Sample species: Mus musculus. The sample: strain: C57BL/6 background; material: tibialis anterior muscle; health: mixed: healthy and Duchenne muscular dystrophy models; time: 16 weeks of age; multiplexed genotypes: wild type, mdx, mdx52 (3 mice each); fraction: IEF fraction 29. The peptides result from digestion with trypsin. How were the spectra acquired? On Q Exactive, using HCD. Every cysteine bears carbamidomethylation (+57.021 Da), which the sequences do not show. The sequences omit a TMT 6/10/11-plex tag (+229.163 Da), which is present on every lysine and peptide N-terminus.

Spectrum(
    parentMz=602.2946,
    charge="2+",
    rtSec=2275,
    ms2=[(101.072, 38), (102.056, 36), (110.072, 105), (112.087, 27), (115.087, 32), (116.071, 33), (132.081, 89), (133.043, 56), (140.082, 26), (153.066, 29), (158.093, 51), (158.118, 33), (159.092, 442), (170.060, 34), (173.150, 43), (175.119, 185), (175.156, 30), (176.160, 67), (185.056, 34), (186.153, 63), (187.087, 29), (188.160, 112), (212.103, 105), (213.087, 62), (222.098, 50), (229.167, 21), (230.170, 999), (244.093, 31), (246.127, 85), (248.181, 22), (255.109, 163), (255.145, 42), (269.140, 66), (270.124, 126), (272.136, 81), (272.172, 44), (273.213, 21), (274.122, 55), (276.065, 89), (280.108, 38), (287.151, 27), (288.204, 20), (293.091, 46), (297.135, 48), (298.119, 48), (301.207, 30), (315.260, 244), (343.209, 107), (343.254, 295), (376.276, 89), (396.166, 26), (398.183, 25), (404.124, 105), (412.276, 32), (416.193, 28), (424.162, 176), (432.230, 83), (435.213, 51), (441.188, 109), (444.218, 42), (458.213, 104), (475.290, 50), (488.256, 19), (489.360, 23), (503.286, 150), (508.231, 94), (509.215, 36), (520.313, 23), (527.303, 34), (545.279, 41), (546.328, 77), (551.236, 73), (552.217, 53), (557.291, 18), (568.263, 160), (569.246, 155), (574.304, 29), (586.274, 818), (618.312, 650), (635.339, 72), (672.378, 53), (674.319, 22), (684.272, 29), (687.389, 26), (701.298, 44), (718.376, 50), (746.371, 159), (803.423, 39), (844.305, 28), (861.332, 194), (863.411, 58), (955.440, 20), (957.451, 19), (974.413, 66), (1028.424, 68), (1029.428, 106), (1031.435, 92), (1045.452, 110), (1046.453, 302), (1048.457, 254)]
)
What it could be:
1. ICDQWD[Dehydrated]R - 0.90
Calculated mass: 1202.5705 Da; Bonds covered: 6 of 6; Protein match: Alpha-actinin-2 (Actn2, Q9JI91); Organism: Mus musculus; Observed mass: 1202.575 Da; Order taken from the database: none
What each peak is: 101.072 = Q immonium, 112.087 = R-17 immonium, 133.043 = C(cam) immonium, 158.093 = y1-17, 159.092 = W immonium, 175.119 = y1, 230.170 = cleaved tag, 244.093 = int DQ, 255.109 = y2-17, 272.136 = y2, 276.065 = int CD, 315.260 = a1, 343.254 = b1, 404.124 = int CDQ, 441.188 = y3-17, 458.213 = y3, 475.290 = a2, 503.286 = b2, 568.263 = y4-18, 569.246 = y4-17, 586.274 = y4, 618.312 = b3, 684.272 = y5-17, 701.298 = y5, 718.376 = a4, 746.371 = b4, 844.305 = y6-17, 861.332 = y6